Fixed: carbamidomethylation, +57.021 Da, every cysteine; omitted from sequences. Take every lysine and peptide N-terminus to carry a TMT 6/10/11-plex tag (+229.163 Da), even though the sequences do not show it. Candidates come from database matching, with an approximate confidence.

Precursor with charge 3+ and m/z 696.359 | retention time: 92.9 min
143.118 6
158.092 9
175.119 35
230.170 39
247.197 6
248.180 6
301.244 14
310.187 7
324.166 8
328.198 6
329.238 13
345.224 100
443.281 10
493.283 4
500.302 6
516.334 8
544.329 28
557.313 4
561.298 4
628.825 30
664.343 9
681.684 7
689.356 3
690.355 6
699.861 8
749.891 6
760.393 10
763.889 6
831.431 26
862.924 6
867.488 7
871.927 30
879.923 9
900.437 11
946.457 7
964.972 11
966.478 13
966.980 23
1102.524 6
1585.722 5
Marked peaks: 175.119 y1; 345.224 y3; 561.298 y5; 689.356 y6; 760.393 y7; 831.431 y8; 946.457 y9; 879.923 y17²⁺; 329.238 b1; 443.281 b3; 544.329 b4; 628.825 b10²⁺; 664.343 b11²⁺; 699.861 b12²⁺; 763.889 b13²⁺; 871.927 b15²⁺; 900.437 b16²⁺; 158.092 y1-NH3; 328.198 y3-NH3; 867.488 b7-NH3; 862.924 b15-H2O²⁺; 301.244 a1; 516.334 a4; 690.355 precursor-H2O³⁺; 230.170 intact tag
Interpretation: VGGTPSREQDAAQTDGLR
Confidence in the match: confident
Modified residues: only the fixed ones; Formula: C82[13C]4H144N27[15N]O32; Intensity explained: 79%; Protein's organism: Homo sapiens; Observed mass: 2086.055 Da; Order not shown by the fragments: P5-Q9, T14-D15

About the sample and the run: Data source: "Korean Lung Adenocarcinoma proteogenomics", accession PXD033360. Sample: Homo sapiens. The proteins were cleaved with trypsin. The measurements used Q Exactive as the mass spectrometer and HCD for fragmentation.